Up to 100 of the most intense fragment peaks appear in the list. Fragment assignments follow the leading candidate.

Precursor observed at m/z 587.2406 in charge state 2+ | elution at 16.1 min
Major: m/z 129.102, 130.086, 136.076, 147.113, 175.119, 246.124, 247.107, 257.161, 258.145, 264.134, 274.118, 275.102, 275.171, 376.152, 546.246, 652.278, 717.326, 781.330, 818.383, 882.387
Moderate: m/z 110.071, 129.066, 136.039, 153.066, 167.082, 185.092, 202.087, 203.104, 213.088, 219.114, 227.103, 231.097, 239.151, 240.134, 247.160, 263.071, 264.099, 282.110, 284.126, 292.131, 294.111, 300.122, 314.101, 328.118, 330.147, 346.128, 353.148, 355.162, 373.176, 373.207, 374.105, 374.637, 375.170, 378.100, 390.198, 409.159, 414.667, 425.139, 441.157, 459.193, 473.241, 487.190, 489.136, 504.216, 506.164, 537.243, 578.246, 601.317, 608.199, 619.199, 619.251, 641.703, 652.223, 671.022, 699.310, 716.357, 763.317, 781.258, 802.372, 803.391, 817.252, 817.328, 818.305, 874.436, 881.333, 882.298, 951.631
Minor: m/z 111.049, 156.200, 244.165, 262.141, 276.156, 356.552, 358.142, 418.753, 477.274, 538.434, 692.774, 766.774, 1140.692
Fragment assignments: 147.113: y1 +K, 275.171: y2 +Q, 390.198: y3 +D, 292.131: b2 +QY, 129.102: y1-H2O, 130.086: y1-NH3, 257.161: y2-H2O, 258.145: y2-NH3, 373.176: y3-NH3, 274.118: b2-H2O, 275.102: b2-NH3, 375.170: b3-H2O, 376.152: b3-NH3, 264.134: a2, 136.076: imm. Y
Proposed sequence: QYTEDM(ox)DQK
Reliability: very strong, 99%
Mods: oxidation on M6
Formula: C47H72N12O21S
Monoisotopic mass: 1172.4656 Da
Precursor error: +0.9 ppm
Precursor neutral mass: 1172.467 Da
Residues whose order the peaks leave open: Q1-Y2, T3-M6

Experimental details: The sample material stems from Homo sapiens. Sample details: clinical group: histologically normal; time: adult; material: adrenal gland; extract: SDS-PAGE gel protein fractionation; method: gel fractionation, LTQ Orbitrap Elite; fraction: 09. Digested with trypsin. Fragmentation type: HCD.